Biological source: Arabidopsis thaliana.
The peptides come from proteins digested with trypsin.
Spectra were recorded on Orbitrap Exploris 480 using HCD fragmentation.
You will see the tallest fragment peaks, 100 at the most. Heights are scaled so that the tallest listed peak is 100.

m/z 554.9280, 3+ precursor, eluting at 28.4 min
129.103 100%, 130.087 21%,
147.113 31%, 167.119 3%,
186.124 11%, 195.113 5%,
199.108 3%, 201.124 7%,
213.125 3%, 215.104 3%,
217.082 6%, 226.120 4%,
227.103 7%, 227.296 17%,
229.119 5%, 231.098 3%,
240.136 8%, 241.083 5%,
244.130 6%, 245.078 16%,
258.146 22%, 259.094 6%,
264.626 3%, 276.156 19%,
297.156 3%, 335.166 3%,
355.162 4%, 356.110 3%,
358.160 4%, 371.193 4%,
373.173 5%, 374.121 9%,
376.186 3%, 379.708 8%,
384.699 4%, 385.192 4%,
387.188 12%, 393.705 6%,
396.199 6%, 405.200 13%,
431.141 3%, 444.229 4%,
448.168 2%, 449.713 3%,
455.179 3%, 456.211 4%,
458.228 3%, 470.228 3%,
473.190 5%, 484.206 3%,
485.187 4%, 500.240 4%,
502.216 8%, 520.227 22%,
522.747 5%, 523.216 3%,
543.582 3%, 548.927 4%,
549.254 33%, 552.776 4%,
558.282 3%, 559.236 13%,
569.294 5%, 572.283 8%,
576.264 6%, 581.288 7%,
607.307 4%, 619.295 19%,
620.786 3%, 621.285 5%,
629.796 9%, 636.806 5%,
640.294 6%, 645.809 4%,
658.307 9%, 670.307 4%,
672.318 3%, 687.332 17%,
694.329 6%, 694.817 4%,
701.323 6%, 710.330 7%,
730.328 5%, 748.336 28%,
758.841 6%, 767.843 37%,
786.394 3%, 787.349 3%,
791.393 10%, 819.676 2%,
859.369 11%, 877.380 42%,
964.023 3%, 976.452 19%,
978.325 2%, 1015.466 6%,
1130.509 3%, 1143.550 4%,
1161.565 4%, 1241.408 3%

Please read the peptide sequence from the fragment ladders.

A precursor at m/z 554.9280 with charge 3+ means a neutral mass of 1661.762 Da.

The y series goes from the C-terminus, and its starting value is water plus a proton (19.018):
y1 147.113: +128.095 = K
y2 276.156: +129.043 = E
y3 405.200: +129.044 = E
y4 520.227: +115.027 = D
y5 619.295: +99.068 = V
y6 748.336: +129.041 = E
y7 877.380: +129.044 = E
y8 976.452: +99.072 = V
y10 1161.565: +185.113 = perhaps G + K (order unknown)
Whole peptide (MH+) minus the last y ion: 501.20 = a stretch that the mass alone does not identify

The b ladder begins at 1.007 (a proton) and is read from the N-terminus:
b2 244.130: +243.123 = perhaps D + K, or R + S (order unknown)
b3 373.173: +129.043 = E
b4 502.216: +129.043 = E
b5 559.236: +57.020 = G
b6 687.332: +128.096 = K
b7 786.394: +99.062 = V
b 1143.550: +357.156 = a stretch that the mass alone does not identify

Combined: <gap 243.123>EEGKVEEVDEEK. These steps give only the mass of each gap.

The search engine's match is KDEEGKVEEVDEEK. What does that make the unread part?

KD weighs 243.122, for the gap of 243.123.
Total: 1661.763 Da calculated, 1661.762 Da from the precursor.

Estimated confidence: high, 99%
Fragment ions: {"129.103": "y1-H2O", "130.087": "y1-NH3", "147.113": "y1", "186.124": "int. GK", "201.124": "int. VE-CO", "215.104": "int. VD", "217.082": "int. DE-CO", "226.120": "b2-H2O", "227.103": "b2-NH3", "229.119": "int. VE", "231.098": "int. EE-CO", "241.083": "int. EE-H2O", "244.130": "b2", "245.078": "int. DE", "258.146": "y2-H2O", "259.094": "int. EE", "276.156": "y2", "335.166": "b6-H2O++", "355.162": "b3-H2O", "356.110": "int. DEE-H2O", "358.160": "int. VEE", "373.173": "b3", "374.121": "int. DEE", "384.699": "b7-H2O++", "385.192": "b7-NH3++", "387.188": "y3-H2O", "393.705": "b7++", "405.200": "y3", "431.141": "int. DEEG", "449.713": "b8-NH3++", "458.228": "b8++", "473.190": "int. EEVD", "484.206": "b4-H2O", "485.187": "b4-NH3", "502.216": "b4", "520.227": "y4", "522.747": "b9++", "548.927": "precursor-H2O+++", "549.254": "precursor-NH3+++", "552.776": "y9++", "559.236": "b5", "572.283": "b10++", "581.288": "y10++", "619.295": "y5", "620.786": "b11-H2O++", "621.285": "b11-NH3++", "629.796": "b11++", "636.806": "y11-H2O++", "645.809": "y11++", "670.307": "b6-NH3", "687.332": "b6", "701.323": "y12-H2O++", "710.330": "y12++", "730.328": "y6-H2O", "748.336": "y6", "758.841": "b13++", "767.843": "y13++", "786.394": "b7", "859.369": "y7-H2O", "877.380": "y7", "976.452": "y8", "1143.550": "b10", "1161.565": "y10"}